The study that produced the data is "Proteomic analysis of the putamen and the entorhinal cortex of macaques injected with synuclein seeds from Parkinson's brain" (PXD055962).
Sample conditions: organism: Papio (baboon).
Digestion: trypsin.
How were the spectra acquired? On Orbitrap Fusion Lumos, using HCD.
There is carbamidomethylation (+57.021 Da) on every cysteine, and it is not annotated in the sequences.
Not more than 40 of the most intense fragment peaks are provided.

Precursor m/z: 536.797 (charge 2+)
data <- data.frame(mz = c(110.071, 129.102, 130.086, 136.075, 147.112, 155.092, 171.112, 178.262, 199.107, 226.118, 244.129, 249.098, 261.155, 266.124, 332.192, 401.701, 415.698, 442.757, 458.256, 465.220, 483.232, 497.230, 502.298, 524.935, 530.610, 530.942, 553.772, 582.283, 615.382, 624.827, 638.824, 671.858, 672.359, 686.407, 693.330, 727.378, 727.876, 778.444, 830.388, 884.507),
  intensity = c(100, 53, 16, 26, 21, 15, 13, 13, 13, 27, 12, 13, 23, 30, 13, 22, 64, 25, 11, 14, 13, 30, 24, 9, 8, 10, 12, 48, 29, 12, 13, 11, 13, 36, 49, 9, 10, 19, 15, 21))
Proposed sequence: STPTPELISK
Confidence in the match: fairly high, 90%
Modifications: none
Molecular formula: C47H81N11O17
Monoisotopic mass: 1071.5812 Da
Bond coverage: 3 of 9
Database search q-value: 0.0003
Source protein: SH3-containing GRB2-like protein 3-interacting protein 1 (SGIP1, A0A096N715)
Measured neutral mass: 1071.579 Da
Order not shown by the fragments: S1-T2, P3-T4, P5-S9
Annotated peaks: {"129.102": "y1-H2O+", "130.086": "y1-NH3+", "147.112": "y1+", "442.757": "y8++", "686.407": "y6+", "884.507": "y8+"}
Likely co-fragmented peptide: HQAQIDHYLGLANK, 3+, precursor 536.61. Ions: y2+ 261.155, b2+ 266.124, y3+ 332.192, b4+ 465.220, y5+ 502.298, y6+ 615.382, b6+ 693.330, y7+ 778.444, b7+ 830.388